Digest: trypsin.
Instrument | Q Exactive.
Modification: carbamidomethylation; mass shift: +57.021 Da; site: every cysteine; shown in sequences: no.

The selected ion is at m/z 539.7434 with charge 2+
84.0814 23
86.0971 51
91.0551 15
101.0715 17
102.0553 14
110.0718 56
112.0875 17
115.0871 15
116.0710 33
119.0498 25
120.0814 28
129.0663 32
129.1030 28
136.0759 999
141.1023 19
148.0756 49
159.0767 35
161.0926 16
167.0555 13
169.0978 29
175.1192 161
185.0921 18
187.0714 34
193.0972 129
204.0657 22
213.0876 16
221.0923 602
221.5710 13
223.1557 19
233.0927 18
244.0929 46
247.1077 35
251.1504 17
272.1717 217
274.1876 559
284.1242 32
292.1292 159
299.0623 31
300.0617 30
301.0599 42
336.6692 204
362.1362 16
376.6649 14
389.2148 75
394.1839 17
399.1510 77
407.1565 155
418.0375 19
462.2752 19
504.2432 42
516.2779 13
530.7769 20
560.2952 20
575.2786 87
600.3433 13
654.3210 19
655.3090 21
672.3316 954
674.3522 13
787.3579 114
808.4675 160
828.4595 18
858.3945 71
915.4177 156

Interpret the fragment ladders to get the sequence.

Neutral mass 1077.472 Da (precursor m/z 539.7434, 2+).

From the C-terminus, the y series, with water plus one proton (19.018) as its origin:
y1 175.1192: +156.1014 = R
y2 274.1876: +99.0684 = V
y3 389.2148: +115.0272 = D
y4 504.2432: +115.0284 = D
y5 575.2786: +71.0354 = A
y6 672.3316: +97.0530 = P
y7 787.3579: +115.0263 = D
y8 858.3945: +71.0366 = A
y9 915.4177: +57.0232 = G
Step from the final y ion to the whole peptide (MH+): 163.06 = Y

Stepping through the b ions from the N-terminus, beginning from a proton (1.007):
b2 221.0923: +220.0850 = a gap, perhaps G + Y
b3 292.1292: +71.0369 = A
b4 407.1565: +115.0273 = D

The sequence assigned to this spectrum is YGADPADDVR, and its computed mass is 1077.473 Da.

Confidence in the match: firm
Fragment annotation: y1 at 175.12, y2 at 274.19, y3 at 389.21, y4 at 504.24, y5 at 575.28, y6 at 672.33, y6++ at 336.67, y7 at 787.36, y7++ at 394.18, y8 at 858.39, y9 at 915.42, b2 at 221.09, b3 at 292.13, b4 at 407.16, y6-H2O at 654.32, y6-NH3 at 655.31, a2 at 193.10, int(GA-CO) at 101.07, int(GA) at 129.07, int(PA-CO) at 141.10, int(AD-CO) at 159.08, int(PA) at 169.10, int(DP-CO) at 185.09, int(AD) at 187.07, int(DP) at 213.09, int(GAD) at 244.09, int(ADP) at 284.12, int(DPAD) at 399.15, immonium R-NH3 at 112.09, immonium Y at 136.08